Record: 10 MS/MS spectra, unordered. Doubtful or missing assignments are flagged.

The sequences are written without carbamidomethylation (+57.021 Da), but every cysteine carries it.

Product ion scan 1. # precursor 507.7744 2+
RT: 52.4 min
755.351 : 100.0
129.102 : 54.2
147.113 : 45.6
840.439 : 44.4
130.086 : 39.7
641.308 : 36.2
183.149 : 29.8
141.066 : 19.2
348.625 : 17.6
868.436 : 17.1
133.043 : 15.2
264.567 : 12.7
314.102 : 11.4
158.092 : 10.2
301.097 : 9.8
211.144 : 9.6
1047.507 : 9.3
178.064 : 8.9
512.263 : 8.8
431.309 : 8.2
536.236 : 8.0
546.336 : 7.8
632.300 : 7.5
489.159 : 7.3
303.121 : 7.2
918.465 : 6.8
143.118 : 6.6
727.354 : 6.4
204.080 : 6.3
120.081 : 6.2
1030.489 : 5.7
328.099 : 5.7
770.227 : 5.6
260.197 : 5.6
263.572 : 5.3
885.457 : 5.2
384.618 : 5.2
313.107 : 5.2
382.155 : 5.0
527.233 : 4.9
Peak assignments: y1 = 147.113, y2 = 260.197, b4 = 512.263, b5 = 641.308, b6 = 755.351, b7 = 868.436, y1-H2O = 129.102, y1-NH3 = 130.086, b3-NH3 = 382.155, a6 = 727.354, a7 = 840.439
Top hit: [Gln->pyro-Glu]-QMRIENIK
Probability: 80%

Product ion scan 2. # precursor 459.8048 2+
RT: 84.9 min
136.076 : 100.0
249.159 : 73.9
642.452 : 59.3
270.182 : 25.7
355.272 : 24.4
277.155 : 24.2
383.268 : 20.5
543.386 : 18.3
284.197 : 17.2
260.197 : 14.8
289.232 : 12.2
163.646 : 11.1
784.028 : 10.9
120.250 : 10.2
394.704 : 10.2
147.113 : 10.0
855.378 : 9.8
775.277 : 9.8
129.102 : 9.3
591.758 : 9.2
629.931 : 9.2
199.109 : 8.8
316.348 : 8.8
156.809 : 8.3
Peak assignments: y1 = 147.113, y2 = 260.197, y5 = 543.386, y6 = 642.452, b2 = 277.155, y1-H2O = 129.102, y3-H2O = 355.272, a2 = 249.159, int(IVG) = 270.182, int(GLI) = 284.197, int(IVGL) = 383.268, imm. Y = 136.076
Top hit: YIVGLIIK
Probability: 75%

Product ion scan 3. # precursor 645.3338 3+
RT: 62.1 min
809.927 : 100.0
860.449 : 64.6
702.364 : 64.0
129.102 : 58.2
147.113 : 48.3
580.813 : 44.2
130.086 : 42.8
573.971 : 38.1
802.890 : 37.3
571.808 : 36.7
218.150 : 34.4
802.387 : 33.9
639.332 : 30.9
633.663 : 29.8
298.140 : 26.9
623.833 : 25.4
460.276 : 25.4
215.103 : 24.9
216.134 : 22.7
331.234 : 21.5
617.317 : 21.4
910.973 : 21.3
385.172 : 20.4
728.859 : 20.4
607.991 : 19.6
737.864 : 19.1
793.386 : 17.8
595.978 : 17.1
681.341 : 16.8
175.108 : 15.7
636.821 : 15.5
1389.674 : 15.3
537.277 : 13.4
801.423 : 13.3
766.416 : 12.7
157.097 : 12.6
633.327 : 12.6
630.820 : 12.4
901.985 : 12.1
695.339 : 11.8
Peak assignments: y1 = 147.113, y2 = 218.150, y3 = 331.234, y4 = 460.276, y12++ = 702.364, y13++ = 766.416, y14++ = 809.927, y15++ = 860.449, y15+++ = 573.971, y16++ = 910.973, b2 = 215.103, b13++ = 737.864, b14++ = 802.387, y1-H2O = 129.102, y1-NH3 = 130.086, b3-H2O = 298.140, b4-H2O = 385.172, b13-H2O++ = 728.859, b14-H2O++ = 793.386, prec-H2O+++ = 639.332, int(SK) = 216.134, b14++ isotope = 802.890
Top hit: [Acetyl]-ATTSKPRSEMTLEELAK
Probability: 99%
Modified residues: acetylation on the N-terminus; Mass error: -1.6 ppm; Cleavages seen: 9 of 16; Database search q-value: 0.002; Source protein: Small nuclear ribonucleoprotein Sm D2 (LOC113495364, A0A7E5VNE9)

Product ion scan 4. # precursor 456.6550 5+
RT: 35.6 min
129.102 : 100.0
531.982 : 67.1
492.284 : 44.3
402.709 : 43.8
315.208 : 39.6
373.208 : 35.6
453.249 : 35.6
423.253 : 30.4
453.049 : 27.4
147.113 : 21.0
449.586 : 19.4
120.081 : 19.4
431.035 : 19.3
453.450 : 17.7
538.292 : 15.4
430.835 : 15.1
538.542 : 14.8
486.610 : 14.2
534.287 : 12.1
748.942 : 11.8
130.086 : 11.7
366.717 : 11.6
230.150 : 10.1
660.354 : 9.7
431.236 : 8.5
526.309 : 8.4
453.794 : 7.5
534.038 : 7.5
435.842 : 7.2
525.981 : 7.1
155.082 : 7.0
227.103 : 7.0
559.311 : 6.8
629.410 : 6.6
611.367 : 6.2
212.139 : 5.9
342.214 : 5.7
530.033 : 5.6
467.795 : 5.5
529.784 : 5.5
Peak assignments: no assignments
Top hit: not identified

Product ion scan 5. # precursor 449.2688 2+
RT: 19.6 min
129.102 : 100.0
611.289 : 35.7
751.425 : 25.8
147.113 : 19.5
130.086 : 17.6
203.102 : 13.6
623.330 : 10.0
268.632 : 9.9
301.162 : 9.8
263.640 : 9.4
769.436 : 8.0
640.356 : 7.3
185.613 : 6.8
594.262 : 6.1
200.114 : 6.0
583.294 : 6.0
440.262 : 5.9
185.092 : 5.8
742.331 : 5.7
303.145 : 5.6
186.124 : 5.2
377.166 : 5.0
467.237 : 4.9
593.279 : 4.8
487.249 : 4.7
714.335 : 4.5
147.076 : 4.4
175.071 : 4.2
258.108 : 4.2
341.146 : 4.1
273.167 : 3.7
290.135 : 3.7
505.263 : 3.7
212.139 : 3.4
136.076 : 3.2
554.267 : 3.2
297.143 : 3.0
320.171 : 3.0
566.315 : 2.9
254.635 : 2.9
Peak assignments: y1 = 147.113, b2 = 320.171, b3 = 467.237, b5 = 623.330, b6 = 751.425, y1-H2O = 129.102, y1-NH3 = 130.086, b2-NH3 = 303.145, prec-H2O++ = 440.262, imm. Y = 136.076
Top hit: YRFVGKK
Probability: 80%

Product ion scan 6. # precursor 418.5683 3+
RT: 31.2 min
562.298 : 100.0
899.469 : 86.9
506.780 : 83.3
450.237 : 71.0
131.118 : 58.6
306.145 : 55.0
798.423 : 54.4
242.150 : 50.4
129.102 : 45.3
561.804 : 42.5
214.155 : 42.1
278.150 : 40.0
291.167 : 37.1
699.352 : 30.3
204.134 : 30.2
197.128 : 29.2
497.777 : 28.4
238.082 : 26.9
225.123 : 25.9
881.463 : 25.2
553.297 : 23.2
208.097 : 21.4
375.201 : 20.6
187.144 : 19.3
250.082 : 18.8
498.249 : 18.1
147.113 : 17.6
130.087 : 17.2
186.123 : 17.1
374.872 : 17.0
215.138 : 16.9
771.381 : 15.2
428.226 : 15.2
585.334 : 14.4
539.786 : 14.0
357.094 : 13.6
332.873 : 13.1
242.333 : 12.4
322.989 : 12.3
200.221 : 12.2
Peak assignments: y1 = 147.113, y2 = 204.134, y3 = 291.167, y4 = 428.226, y6 = 699.352, y7 = 798.423, y8 = 899.469, y8++ = 450.237, y9++ = 506.780, b2 = 242.150, y1-H2O = 129.102, y1-NH3 = 130.087, y2-H2O = 186.123, y8-H2O = 881.463, y9-H2O++ = 497.777, y10-H2O++ = 561.804, y10-NH3++ = 562.298, b2-NH3 = 225.123, a2 = 214.155, int(LT-CO) = 187.144, int(LT-H2O) = 197.128, int(LT) = 215.138
Top hit: IQLTVDRHSGK
Probability: 98%
Modified residues: none; Mass error: -4.5 ppm; Cleavages seen: 8 of 10; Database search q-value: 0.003; Source protein: von Willebrand factor A domain-containing protein 8 (LOC113501696, A0A7E5WDE9)

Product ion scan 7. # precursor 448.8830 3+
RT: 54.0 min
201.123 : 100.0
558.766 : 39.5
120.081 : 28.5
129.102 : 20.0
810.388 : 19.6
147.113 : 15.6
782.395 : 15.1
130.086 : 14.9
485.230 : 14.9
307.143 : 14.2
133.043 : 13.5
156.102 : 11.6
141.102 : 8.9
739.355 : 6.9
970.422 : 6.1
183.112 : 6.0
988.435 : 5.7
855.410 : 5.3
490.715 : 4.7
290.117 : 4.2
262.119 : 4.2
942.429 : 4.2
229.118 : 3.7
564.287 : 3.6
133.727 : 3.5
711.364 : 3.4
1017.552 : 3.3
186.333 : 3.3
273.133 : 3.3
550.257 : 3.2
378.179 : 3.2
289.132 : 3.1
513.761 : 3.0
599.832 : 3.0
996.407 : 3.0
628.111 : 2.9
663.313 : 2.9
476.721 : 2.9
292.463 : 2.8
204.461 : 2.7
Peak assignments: y1 = 147.113, y2 = 307.143, y3 = 378.179, y7 = 855.410, y8++ = 485.230, y9++ = 558.766, b2 = 229.118, y1-H2O = 129.102, y1-NH3 = 130.086, y2-H2O = 289.132, y2-NH3 = 290.117, y8-NH3++ = 476.721, y9-NH3++ = 550.257, a2 = 201.123, int(FN) = 262.119, imm. F = 120.081, imm. C(cam) = 133.043
Top hit: DIFNARSYACK
Probability: 95%
Modified residues: only the fixed ones; Mass error: -1.5 ppm; Cleavages seen: 6 of 10; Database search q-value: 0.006; Source protein: Zinc finger protein Xfin-like (LOC113504581, A0A7E5WRG6)

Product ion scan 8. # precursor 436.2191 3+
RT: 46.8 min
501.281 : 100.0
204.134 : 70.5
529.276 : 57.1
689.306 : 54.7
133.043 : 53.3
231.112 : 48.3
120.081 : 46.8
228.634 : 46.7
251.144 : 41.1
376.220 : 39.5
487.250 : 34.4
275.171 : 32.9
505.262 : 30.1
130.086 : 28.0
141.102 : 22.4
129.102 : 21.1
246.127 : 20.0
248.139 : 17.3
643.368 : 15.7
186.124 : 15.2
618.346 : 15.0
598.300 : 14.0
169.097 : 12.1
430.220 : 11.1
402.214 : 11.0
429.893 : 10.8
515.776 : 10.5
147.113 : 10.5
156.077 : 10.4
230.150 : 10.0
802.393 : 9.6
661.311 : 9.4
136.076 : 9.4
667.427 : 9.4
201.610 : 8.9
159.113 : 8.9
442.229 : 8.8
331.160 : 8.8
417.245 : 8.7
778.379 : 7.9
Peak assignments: no assignments
Top hit: no confident match

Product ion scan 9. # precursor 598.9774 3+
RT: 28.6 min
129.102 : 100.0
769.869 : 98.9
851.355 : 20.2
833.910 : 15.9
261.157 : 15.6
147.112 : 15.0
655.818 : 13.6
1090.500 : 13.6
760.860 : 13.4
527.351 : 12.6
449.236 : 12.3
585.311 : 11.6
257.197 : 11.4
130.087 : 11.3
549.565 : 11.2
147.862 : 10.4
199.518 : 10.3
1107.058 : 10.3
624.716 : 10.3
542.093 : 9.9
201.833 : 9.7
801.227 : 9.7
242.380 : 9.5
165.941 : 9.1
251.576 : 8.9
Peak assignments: y1 = 147.112, y2 = 261.157, y4 = 449.236, y11++ = 655.818, y13++ = 769.869, y14++ = 833.910, b2 = 257.197, b2++ = 129.102, y1-NH3 = 130.087, y13-H2O++ = 760.860
Top hit: KKPMTVRFQDDTSNK
Probability: 90%
Modified residues: none; Mass error: +0.5 ppm; Cleavages seen: 6 of 14; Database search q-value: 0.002; Source protein: Transcription factor GAGA-like isoform X1 (LOC113499264, A0A7E5W4E5)

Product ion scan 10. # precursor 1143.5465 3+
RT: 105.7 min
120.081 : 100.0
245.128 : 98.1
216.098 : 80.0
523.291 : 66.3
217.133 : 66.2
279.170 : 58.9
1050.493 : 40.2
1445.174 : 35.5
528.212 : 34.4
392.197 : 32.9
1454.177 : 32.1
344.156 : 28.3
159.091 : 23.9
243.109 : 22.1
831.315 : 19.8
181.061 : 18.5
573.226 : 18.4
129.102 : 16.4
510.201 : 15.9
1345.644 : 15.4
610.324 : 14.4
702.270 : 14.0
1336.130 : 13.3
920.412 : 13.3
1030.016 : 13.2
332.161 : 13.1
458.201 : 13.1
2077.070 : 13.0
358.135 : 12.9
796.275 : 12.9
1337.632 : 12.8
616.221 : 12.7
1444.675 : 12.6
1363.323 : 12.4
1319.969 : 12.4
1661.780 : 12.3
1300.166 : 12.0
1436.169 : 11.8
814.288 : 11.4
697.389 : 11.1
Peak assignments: no assignments
Top hit: no confident match

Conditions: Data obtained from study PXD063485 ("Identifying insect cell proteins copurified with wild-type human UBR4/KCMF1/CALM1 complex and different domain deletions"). The biological source of the sample is Trichoplusia ni. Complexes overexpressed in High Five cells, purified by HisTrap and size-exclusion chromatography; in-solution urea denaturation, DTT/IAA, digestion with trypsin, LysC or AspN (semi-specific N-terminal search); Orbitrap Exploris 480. Experimental condition: strain: High Five cells; material: purified recombinant human UBR4/KCMF1/CALM1 complex with copurified insect proteins; extract: HisTrap affinity and size-exclusion purification. The sample was digested using trypsin. Fragmentation was carried out by HCD, with Orbitrap Exploris 480 as the instrument.